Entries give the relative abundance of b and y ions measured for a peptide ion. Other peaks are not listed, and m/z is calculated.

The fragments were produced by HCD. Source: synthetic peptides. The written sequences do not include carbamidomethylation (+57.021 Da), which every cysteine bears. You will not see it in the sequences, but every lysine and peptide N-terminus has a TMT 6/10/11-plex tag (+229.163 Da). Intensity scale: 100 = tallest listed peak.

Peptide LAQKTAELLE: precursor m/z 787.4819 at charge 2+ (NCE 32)
[148.060,1] y1
[261.145,4] y2
[343.254,12] b1
[414.291,7] b2
[500.831,9] b5^2
[536.350,15] b6^2
[542.350,4] b3
[600.871,94] b7^2
[657.413,100] b8^2
[713.955,67] b9^2
[899.608,2] b4
[1000.656,1] b5
[1032.614,3] y7
[1071.693,2] b6
[1160.672,3] y8
[1200.735,3] b7
[1231.710,8] y9
[1313.819,1] b8

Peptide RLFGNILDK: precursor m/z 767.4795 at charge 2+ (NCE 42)
[376.276,100] y1
[386.271,34] b1
[409.248,4] b5^2
[465.790,1] b6^2
[491.303,16] y2
[499.355,5] b2
[579.845,5] b8^2
[604.387,15] y3
[646.424,3] b3
[703.445,6] b4
[717.471,5] y4
[817.488,10] b5
[831.514,3] y5
[888.535,8] y6
[930.572,4] b6
[1035.604,5] y7
[1043.656,5] b7
[1148.688,7] y8
[1158.683,54] b8

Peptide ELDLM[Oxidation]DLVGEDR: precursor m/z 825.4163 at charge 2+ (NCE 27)
[175.119,81] y1
[290.146,55] y2
[359.213,39] b1
[419.188,2] y3
[472.297,19] b2
[476.210,14] y4
[575.278,6] y5
[587.324,100] b3
[688.362,94] y6
[700.408,10] b4
[803.389,8] y7
[847.443,6] b5
[950.425,4] y8
[962.470,47] b6
[1063.509,31] y9
[1075.554,7] b7
[1174.623,11] b8
[1178.536,7] y10
[1291.620,7] y11
[1360.687,9] b10
[1475.714,9] b11

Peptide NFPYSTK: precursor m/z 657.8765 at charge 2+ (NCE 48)
[344.213,100] b1
[376.276,22] y1
[477.323,10] y2
[491.282,17] b2
[564.355,13] y3
[588.334,3] b3
[727.419,5] y4
[751.398,2] b4
[824.472,8] y5